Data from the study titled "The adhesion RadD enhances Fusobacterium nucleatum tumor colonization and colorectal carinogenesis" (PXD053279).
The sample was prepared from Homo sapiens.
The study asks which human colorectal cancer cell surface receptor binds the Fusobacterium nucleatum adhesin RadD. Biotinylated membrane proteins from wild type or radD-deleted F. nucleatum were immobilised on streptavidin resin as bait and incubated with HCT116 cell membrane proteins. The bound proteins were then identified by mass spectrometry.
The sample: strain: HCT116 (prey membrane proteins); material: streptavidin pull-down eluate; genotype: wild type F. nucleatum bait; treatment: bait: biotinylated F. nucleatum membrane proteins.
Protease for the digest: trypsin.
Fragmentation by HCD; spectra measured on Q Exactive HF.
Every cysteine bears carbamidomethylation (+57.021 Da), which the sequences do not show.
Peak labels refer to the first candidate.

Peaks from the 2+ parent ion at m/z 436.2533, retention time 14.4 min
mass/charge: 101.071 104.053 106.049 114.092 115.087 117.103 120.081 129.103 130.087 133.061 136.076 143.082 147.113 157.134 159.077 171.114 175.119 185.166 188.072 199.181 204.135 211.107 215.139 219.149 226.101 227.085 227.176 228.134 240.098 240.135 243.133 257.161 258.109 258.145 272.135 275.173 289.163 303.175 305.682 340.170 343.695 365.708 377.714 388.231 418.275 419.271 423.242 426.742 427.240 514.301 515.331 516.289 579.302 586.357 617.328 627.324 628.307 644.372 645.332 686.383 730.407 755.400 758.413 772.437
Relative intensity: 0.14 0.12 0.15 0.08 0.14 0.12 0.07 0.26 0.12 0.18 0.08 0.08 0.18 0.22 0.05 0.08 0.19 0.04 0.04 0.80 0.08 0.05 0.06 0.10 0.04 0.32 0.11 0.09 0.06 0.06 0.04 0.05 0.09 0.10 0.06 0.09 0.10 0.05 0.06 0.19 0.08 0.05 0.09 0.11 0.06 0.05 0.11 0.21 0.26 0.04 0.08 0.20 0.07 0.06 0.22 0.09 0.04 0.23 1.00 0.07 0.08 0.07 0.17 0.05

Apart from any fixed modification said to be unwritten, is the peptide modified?
No modification to report.

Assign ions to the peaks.
175.119	y1 +R
289.163	y2 +N
388.231	y3 +V
516.289	y4 +Q
645.332	y5 +E
758.413	y6 +I
227.176	b2 +LI
272.135	y2-NH3
627.324	y5-H2O
628.307	y5-NH3
199.181	a2
101.071	immonium Q

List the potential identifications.
LIEQVNR, 98%

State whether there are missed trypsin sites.
There are none.

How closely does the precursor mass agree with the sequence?
The calculated value is m/z 436.2534, and the resulting error is -0.3 ppm.